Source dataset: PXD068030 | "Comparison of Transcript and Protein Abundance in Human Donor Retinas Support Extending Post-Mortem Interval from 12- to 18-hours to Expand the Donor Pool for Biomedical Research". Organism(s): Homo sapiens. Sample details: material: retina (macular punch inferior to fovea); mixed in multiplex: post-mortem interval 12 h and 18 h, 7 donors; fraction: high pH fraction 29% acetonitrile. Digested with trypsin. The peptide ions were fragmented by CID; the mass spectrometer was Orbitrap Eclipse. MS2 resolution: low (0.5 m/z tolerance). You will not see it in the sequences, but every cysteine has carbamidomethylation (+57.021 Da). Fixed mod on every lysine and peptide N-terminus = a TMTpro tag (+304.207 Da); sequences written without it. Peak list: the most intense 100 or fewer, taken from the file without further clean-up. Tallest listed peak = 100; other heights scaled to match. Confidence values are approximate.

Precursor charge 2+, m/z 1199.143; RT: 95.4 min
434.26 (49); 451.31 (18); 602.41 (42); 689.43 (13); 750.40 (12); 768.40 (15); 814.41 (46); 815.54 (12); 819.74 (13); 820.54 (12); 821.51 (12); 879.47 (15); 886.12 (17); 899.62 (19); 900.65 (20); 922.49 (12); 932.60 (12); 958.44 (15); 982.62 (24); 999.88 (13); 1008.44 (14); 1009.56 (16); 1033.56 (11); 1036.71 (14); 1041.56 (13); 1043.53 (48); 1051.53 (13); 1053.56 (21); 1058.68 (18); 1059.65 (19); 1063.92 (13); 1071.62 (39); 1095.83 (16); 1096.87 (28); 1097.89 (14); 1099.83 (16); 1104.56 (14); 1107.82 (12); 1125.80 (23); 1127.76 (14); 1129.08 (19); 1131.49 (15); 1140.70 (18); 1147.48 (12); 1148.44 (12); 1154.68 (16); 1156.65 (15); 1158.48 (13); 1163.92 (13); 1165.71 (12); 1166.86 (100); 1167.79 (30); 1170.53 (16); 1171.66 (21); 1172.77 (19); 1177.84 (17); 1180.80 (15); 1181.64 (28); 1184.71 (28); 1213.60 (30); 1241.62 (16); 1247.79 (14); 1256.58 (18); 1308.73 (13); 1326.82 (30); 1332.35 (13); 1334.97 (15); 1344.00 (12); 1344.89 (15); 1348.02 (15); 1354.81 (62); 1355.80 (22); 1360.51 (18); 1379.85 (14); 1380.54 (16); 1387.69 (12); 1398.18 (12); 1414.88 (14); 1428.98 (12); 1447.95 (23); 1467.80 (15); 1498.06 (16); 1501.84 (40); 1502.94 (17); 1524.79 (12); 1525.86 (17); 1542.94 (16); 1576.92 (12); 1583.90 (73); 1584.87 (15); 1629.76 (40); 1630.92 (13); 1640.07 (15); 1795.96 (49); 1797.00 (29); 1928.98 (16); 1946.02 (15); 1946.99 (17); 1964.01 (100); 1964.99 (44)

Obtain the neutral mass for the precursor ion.
Mass (neutral) 2396.271 Da, computed as (m/z − 1.00728) × 2.

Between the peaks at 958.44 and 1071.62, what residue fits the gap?
Between the peaks lies a gap of 113.18, matching leucine or isoleucine (L/I), for which the residue mass is 113.08.

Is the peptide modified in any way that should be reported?
None.

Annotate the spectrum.
768.40 y7, 1043.53 y9 +FQ, 1156.65 y10 +L, 1213.60 y11 +G, 1326.82 y12 +L, 1583.90 y15 +SGL, 1795.96 y17 +PD, 1964.01 y19 +PA, 982.62 y19²⁺, 434.26 b1 +E, 602.41 b3 +PA, 814.41 b5 +PD, 958.44 b7 +SG, 1071.62 b8 +L, 1184.71 b9 +L, 1241.62 b10 +G, 1354.81 b11 +L, 1501.84 b12 +F, 1629.76 b13 +Q, 1928.98 b16 +GQN, 451.31 y4-H2O, 750.40 y7-H2O, 879.47 y8-NH3, 1308.73 y12-H2O, 1946.02 y19-H2O, 1053.56 b8-H2O, 815.54 b5 13C, 1355.80 b11 13C, 1502.94 b12 13C, 1584.87 y15 13C, 1630.92 b13 13C, 1964.99 y19 13C

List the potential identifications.
EPAPDSGLLGLFQGQNSLLH (very strong)